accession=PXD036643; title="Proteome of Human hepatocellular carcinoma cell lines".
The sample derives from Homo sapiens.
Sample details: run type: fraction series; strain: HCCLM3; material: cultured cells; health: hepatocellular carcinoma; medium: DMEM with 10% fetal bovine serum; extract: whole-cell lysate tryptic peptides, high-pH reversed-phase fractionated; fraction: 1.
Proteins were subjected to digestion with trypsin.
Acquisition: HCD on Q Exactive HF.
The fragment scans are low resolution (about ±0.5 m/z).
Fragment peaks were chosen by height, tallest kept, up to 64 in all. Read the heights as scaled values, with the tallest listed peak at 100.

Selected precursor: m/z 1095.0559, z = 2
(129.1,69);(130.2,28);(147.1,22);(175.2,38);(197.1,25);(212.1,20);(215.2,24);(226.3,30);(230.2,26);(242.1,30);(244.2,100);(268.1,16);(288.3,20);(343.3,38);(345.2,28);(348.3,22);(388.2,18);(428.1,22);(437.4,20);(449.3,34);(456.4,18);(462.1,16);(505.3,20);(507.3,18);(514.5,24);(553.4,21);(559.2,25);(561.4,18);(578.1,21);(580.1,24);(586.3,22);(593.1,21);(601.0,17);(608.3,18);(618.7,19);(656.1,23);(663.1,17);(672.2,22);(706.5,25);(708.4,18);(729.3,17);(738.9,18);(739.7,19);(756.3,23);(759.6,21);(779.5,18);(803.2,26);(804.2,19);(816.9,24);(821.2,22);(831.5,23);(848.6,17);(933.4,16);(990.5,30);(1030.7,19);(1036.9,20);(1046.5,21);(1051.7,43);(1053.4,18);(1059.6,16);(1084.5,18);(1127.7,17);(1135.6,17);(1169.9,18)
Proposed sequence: LKGEMM(ox)DLQHGSLFLQTPK
Confidence: likely
Close rivals: LKGEM(ox)MDLQHGSLFLQTPK - long shot
Localization is not certain.
Source protein: L-lactate dehydrogenase B chain (LDHB, P07195)
Protein positions: 59-77
Protein's organism: Homo sapiens
Fragment ions, taking the likeliest candidate: 147.1 y1; 244.2 y2; 345.2 y3; 586.3 y5; 933.4 y8; 990.5 y9; 1127.7 y10; 242.1 b2; 428.1 b4; 559.2 b5; 706.5 b6; 821.2 b7; 129.1 y1-H2O; 226.3 y2-H2O; 803.2 b7-H2O